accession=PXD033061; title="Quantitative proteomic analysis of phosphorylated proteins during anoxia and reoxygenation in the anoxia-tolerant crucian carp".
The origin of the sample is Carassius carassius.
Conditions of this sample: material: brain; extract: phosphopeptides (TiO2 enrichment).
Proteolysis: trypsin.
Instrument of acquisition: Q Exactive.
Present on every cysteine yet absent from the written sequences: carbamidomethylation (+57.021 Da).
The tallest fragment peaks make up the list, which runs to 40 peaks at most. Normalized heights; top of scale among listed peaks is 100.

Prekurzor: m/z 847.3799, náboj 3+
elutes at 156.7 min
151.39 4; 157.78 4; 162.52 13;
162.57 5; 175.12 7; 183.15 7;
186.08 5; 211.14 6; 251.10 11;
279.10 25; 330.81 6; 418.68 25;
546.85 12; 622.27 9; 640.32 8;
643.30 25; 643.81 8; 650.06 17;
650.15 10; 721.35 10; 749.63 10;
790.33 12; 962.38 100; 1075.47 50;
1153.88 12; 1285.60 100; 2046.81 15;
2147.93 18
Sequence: DYITEVVGCSMPLIGDQQDEDR
Probability correct: 90%
Mods: only the fixed ones | Formula: C105H166N28O41S2 | Error: -1.1 ppm | Intensity explained: 68% | Observed mass: 2539.118 Da
Peak labels:
y1: 175.12
y6: 790.33
y8: 962.38
y9: 1075.47
y11: 1285.60
y11 2+: 643.30
b2: 279.10
b5: 622.27
b6: 721.35
a2: 251.10
PL-CO internal: 183.15
PL internal: 211.14